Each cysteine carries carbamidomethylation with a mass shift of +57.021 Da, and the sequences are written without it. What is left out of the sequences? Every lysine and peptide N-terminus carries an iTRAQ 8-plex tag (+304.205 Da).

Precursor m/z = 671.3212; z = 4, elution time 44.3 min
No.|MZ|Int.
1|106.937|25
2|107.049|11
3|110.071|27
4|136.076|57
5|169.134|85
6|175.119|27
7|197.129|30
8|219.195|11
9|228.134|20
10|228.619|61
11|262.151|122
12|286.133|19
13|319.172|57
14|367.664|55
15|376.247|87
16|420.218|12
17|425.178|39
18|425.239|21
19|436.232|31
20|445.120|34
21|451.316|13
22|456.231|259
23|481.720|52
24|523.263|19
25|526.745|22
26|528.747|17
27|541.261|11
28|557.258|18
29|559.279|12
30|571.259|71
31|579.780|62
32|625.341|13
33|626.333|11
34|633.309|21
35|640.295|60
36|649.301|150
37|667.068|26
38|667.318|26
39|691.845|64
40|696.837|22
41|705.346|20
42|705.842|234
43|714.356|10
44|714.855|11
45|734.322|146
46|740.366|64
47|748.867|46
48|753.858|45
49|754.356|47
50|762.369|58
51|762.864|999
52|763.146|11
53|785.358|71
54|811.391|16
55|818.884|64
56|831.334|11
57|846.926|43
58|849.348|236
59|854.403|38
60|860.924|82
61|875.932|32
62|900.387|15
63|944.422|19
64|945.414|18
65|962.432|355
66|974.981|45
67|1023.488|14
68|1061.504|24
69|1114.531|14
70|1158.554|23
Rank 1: unknown
Observed mass: 2681.256 Da

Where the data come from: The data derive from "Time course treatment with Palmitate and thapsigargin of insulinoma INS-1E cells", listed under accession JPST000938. The sample derives from Rattus rattus. Protease used: trypsin. Precursors were fragmented using HCD; instrument: LTQ Orbitrap Velos.